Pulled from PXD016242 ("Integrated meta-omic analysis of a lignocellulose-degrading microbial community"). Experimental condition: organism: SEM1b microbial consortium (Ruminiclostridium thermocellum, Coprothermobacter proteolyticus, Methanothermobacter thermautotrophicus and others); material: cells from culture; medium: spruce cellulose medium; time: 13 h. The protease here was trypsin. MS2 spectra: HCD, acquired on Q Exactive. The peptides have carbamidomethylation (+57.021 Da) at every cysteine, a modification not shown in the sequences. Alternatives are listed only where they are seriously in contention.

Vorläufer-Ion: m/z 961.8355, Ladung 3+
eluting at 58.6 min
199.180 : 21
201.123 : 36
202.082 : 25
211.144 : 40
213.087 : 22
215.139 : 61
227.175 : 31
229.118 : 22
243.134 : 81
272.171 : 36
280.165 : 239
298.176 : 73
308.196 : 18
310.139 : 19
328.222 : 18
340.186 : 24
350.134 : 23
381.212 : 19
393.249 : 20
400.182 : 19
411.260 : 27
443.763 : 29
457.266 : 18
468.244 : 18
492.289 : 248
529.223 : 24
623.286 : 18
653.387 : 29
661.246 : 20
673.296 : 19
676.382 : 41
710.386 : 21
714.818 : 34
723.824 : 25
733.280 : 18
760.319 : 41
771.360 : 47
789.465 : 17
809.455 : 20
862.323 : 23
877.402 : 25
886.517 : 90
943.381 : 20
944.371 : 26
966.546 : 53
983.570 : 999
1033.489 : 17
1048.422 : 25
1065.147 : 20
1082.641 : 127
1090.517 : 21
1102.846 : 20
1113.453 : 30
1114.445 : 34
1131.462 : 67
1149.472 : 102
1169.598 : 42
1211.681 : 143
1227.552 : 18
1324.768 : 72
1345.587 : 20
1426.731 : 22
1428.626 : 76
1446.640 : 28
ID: NSPTEGM(+15.99)EVSTPVTILEVPPLTVMAVR 0.99
Mods: oxidation on M7; Chemical formula: C125H211N31O42S2; Calculated mass: 2882.4769 Da; Error: +2.7 ppm; Explained intensity: 82%; Bonds covered: 16 of 26; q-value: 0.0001; Organism: Methanothermobacter thermautotrophicus; Observed mass: 2882.485 Da; Order not shown by the fragments: N1-S2, P3-T4, G6-M7, V9-S10, P12-V13, T22-R27
Labelled peaks: 199.180 (internal IL-CO) | 201.123 (internal VT) | 202.082 (b2) | 211.144 (internal PL) | 215.139 (internal TI) | 227.175 (internal IL) | 229.118 (internal EV) | 243.134 (internal LE) | 280.165 (internal TPV-H2O) | 298.176 (internal TPV) | 308.196 (internal PPL) | 328.222 (internal TIL) | 400.182 (b4) | 411.260 (internal PVTI) | 443.763 (y8(2+)) | 457.266 (internal TILE) | 492.289 (y9(2+)) | 529.223 (b5) | 653.387 (internal PVTILE) | 661.246 (internal PTEGM(+15.99)E) | 676.382 (y6) | 733.280 (b7) | 789.465 (y7) | 862.323 (b8) | 886.517 (y8) | 943.381 (b9-H2O) | 944.371 (b9-NH3) | 966.546 (y9-NH3) | 983.570 (y9) | 1048.422 (b10) | 1082.641 (y10) | 1131.462 (b11-H2O) | 1149.472 (b11) | 1211.681 (y11) | 1324.768 (y12) | 1345.587 (b13) | 1428.626 (b14-H2O) | 1446.640 (b14)